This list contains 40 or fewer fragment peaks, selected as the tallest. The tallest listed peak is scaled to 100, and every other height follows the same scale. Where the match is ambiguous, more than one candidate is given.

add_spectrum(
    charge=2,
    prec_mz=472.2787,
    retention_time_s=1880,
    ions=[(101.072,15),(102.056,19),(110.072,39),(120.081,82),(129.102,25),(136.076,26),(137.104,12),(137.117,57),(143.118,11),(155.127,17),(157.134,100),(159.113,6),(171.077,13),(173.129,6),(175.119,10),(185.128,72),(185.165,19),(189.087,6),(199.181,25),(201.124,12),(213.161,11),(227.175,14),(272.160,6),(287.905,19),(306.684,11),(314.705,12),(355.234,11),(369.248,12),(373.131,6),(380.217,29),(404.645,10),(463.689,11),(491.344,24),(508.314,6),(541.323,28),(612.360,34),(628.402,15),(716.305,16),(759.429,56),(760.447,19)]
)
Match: AIFAGYK[+8.0142]R[+10.0083]
P(correct): 0.98
PTMs: a heavy SILAC label on K7 and a heavy SILAC label on R8
Chemical formula: C32[13C]12H68N6[15N]6O10
Calculated mass: 942.5406 Da
Bonds covered: 4 of 7
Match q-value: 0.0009
Source protein: Large ribosomal subunit protein eL33 (RPL35A, P18077)
Location: 9-16
Residues the ladder does not order: A1-I2, G5-K7
Marked peaks: 541.32 y4+ | 612.36 y5+ | 306.68 y5++ | 185.13 b2+ | 759.43 b7+ | 380.22 b7++ | 157.13 a2+ | 120.08 Imm-F | 136.08 Imm-Y

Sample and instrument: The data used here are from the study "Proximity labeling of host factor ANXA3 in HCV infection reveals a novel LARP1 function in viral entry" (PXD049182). enzyme=trypsin. Note that the data were acquired on Q Exactive with HCD fragmentation.